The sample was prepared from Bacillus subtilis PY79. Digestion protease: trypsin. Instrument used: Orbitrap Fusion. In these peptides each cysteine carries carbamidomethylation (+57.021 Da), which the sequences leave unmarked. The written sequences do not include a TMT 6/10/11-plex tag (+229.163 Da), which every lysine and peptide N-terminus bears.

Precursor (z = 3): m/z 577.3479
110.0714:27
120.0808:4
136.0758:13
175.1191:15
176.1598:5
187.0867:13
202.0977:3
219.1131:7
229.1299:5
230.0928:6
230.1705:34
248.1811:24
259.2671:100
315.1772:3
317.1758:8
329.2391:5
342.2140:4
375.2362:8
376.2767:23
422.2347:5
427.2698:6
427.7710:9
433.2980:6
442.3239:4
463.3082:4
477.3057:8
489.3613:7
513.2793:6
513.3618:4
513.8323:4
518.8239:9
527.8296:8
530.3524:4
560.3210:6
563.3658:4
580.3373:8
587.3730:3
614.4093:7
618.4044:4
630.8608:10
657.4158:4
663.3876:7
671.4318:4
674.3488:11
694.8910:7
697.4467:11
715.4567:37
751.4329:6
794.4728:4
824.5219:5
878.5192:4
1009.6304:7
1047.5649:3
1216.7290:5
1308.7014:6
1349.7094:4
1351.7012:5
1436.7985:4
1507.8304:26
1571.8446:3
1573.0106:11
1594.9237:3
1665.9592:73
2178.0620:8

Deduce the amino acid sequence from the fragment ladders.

Precursor (3+) at m/z 577.3479: neutral mass 1729.022 Da.

We read the y series from the C-terminus, starting from water plus a proton (19.018):
y1 376.2767: +357.2589 = K(+229.16)
y2 489.3613: +113.0846 = L/I
y3 618.4044: +129.0431 = E
y5 878.5192: +260.1148 = tentatively L/I + M(+15.99), or P + Y, order unknown
From the final y ion to the whole peptide (MH+): 851.51 = an unresolved gap

From a start of one proton (1.007), the b ions read from the N-terminal end:
b1 329.2391: +328.2318 = V with the terminal +229.16
b2 442.3239: +113.0848 = L/I
b3 513.3618: +71.0379 = A
b4 614.4093: +101.0475 = T
b5 715.4567: +101.0474 = T

From b 715.4567, y 878.5192 and the neutral mass: 137.06 = H

From these steps alone: VLATTH{260.1148}ELK. L is written for L/I.

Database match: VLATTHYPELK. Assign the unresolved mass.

Gap 260.1148 -> YP (260.116)
Peptide mass: 1729.018 Da (calculated).

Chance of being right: 99%
Peak annotations:
- 110.0714: immonium H
- 136.0758: immonium Y
- 230.1705: cleaved tag
- 329.2391: b1
- 376.2767: y1
- 442.3239: b2
- 489.3613: y2
- 513.3618: b3
- 614.4093: b4
- 618.4044: y3
- 697.4467: b5-H2O
- 715.4567: b5
- 878.5192: y5